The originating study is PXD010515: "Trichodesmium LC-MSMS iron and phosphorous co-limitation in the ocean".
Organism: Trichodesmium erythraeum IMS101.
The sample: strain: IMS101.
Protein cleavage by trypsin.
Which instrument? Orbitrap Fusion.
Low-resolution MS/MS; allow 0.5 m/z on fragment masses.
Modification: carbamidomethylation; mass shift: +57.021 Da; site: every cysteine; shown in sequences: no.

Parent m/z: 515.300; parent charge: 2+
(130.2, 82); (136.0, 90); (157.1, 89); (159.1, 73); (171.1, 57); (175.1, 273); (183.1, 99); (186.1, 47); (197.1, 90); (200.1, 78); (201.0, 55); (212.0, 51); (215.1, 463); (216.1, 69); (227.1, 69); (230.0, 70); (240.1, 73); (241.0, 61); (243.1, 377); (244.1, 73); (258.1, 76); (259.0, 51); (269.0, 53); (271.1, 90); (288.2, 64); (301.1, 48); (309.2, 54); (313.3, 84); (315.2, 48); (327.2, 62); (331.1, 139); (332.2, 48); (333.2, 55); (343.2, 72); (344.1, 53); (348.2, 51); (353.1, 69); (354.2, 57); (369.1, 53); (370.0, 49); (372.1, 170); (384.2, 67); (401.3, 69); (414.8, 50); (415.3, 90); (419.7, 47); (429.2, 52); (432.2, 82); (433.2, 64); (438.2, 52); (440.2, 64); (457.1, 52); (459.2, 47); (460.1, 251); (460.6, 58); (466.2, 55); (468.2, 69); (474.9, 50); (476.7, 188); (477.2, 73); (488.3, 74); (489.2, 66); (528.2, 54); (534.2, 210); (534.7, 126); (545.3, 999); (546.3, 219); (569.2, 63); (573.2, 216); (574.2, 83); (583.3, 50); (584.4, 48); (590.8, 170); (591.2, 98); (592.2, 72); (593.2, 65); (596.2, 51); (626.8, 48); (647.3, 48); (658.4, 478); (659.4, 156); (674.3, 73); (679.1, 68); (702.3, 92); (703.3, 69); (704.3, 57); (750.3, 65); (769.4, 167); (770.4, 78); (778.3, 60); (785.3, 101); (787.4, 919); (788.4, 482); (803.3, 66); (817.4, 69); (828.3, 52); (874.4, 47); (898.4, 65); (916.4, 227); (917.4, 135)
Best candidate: LEEIGSILR
Match probability: 0.99
Next best: none found
Mods: none
Chemical formula: C45H80N12O15
Monoisotopic mass: 1028.5866 Da
Bonds covered: 8 of 8
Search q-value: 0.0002
Protein: Uncharacterized protein (Tery_2469, Q111Z5)
Taxon: Trichodesmium erythraeum
Residues whose order the peaks leave open: none
Identified fragments: {"y1": 175.1, "y2": 288.2, "y3": 401.3, "y4": 488.3, "y5": 545.3, "y6": 658.4, "y7": 787.4, "y8": 916.4, "b2": 243.1, "b3": 372.1, "y1-H2O": 157.1, "y2-NH3": 271.1, "y8-H2O": 898.4, "a2": 215.1, "y5 iso1": 546.3, "y6 iso1": 659.4, "y7 iso1": 788.4, "y8 iso1": 917.4}